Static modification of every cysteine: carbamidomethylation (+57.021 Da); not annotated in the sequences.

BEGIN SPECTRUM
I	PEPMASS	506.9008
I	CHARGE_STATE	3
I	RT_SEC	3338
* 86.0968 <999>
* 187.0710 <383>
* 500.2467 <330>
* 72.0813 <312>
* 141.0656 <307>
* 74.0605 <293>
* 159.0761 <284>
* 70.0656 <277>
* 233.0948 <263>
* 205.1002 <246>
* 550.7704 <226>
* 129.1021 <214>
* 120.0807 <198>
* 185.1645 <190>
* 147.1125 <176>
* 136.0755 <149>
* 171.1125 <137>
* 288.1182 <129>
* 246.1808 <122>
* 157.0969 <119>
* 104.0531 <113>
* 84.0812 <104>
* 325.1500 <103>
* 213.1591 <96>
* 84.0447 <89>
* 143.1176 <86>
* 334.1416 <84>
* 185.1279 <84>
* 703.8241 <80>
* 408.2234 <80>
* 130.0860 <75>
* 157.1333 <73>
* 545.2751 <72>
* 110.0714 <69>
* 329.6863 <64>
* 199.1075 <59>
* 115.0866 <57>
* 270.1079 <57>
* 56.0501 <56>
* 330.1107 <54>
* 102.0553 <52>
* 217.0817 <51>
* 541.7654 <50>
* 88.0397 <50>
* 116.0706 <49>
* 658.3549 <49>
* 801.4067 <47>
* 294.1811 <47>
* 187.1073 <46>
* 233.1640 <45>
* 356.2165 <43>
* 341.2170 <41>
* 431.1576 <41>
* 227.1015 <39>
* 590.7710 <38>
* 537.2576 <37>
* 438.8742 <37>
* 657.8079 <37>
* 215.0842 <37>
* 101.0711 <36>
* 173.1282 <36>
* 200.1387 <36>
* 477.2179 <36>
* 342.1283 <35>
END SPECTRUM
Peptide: ADTMTPEDLHNFK
Probability: 0.99
Competing matches: none found
Chemical formula: C65H99N17O23S; Precursor mass error: -1.0 ppm; Intensity explained: 67%; Backbone bonds with an ion: 8 of 12; Residues the ladder does not order: A1-D2, P6-D8, L9-H10
Labelled peaks: 70.0656 imm P | 74.0605 y1^2+ | 84.0447 imm E-H2O | 84.0812 imm K-NH3 | 86.0968 imm L/I | 88.0397 imm D | 102.0553 imm E | 104.0531 imm M | 110.0714 imm H | 120.0807 imm F | 129.1021 y1-H2O | 130.0860 y1-NH3 | 147.1125 y1 | 159.0761 a2 | 171.1125 int(TP-CO) | 187.0710 b2 | 199.1075 int(TP) | 205.1002 int(TM-CO) | 215.0842 int(TM-H2O) | 217.0817 int(DT) | 227.1015 int(PE) | 233.0948 int(TM) | 270.1079 b3-H2O | 288.1182 b3 | 294.1811 y2 | 329.6863 y5^2+ | 334.1416 int(TMT) | 342.1283 int(PED) | 408.2234 y3 | 500.2467 y8^2+ | 541.7654 y9-H2O^2+ | 550.7704 y9^2+ | 657.8079 y11-H2O^2+

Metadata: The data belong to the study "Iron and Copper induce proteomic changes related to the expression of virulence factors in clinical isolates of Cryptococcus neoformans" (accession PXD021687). Material from Cryptococcus neoformans VNI was analysed. Sample conditions: strain: clinical isolate 2807 (VNI); material: cytoplasmic protein extract of yeast cells; medium: minimal medium. Digestion enzyme: trypsin. Tandem mass spectra were obtained on Q Exactive HF.